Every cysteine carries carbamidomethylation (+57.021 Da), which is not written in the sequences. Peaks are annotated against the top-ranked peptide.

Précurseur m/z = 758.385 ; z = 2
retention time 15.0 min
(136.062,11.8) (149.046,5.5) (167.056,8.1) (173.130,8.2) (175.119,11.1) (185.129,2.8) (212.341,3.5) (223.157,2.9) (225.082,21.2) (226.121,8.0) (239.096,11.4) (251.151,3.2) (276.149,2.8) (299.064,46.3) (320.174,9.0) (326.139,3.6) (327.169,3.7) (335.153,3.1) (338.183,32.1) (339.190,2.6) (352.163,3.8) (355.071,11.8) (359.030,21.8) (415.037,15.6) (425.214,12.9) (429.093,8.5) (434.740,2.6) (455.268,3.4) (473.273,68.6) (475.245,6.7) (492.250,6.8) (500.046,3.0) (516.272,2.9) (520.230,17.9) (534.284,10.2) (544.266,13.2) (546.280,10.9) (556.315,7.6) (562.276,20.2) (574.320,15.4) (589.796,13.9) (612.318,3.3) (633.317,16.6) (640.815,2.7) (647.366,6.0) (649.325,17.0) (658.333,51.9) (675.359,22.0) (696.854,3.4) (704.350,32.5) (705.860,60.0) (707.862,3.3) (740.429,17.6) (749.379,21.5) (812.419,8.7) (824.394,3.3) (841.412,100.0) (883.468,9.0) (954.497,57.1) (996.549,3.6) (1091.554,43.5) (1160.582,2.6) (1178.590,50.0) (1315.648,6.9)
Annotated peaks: 175.119 y1; 335.153 y2; 520.230 y4; 633.317 y5; 704.350 y6; 841.412 y7; 954.497 y8; 1091.554 y9; 546.280 y9^2; 1178.590 y10; 589.796 y10^2; 1315.648 y11; 658.333 y11^2; 707.862 y12^2; 338.183 b3; 425.214 b4; 562.276 b5; 675.359 b6; 812.419 b7; 996.549 b9; 824.394 y7-NH3; 1160.582 y10-H2O; 649.325 y11-H2O^2; 320.174 b3-H2O; 544.266 b5-H2O; 173.130 a2; 647.366 a6; 749.379 precursor-H2O^2; 185.129 int AL; 223.157 int HI-CO; 251.151 int HI; 475.245 int HSHI
Plausible peptides:
1) TVHSHIHALGQCR, almost certain
Elemental formula: C63H102N24O18S
Calculated mass: 1514.7525 Da
Cleavages seen: 11 of 12
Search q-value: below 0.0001
From protein: prephenate dehydratase (pheA, Q57FX7)
Protein positions: 101-113

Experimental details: The sample was sourced from Brucella abortus. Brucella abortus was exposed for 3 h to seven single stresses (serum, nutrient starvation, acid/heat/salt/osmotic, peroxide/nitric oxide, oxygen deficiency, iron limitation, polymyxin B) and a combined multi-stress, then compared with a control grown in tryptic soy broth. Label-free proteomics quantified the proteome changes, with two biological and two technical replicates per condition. Protease for the digest: trypsin. Spectra from Q Exactive.